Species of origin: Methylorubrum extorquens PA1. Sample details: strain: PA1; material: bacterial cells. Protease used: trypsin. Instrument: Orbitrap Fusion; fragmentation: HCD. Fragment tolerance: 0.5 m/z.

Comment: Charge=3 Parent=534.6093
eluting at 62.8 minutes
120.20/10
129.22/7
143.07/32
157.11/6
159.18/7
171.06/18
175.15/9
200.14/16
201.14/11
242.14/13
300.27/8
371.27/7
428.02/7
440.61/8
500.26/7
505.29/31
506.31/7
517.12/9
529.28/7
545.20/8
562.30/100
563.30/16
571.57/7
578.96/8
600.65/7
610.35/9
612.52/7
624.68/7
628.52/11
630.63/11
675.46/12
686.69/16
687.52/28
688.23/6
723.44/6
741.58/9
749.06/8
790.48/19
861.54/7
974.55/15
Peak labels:
* 175.15 = y1 +R
* 505.29 = y5
* 562.30 = y6 +G
* 675.46 = y7 +L
* 790.48 = y8 +D
* 861.54 = y9 +A
* 974.55 = y10 +L
* 171.06 = b2 +AV
* 242.14 = b3 +A
* 529.28 = b6 +GET
* 628.52 = b7 +V
* 741.58 = b8 +L
* 371.27 = b8++
* 157.11 = y1-H2O
* 545.20 = y6-NH3
* 578.96 = y12-H2O++
* 610.35 = b7-H2O
* 723.44 = b8-H2O
* 143.07 = a2
* 506.31 = y5 M+1
* 563.30 = y6 M+1
Matches: {"AVAGETVLADLGGGSER": "99%"}
Modifications: none
Error: +0.3 ppm
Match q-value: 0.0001
Protein: Phosphatidylserine decarboxylase proenzyme (psd, A0AAX3WEI2)
Species: Methylorubrum extorquens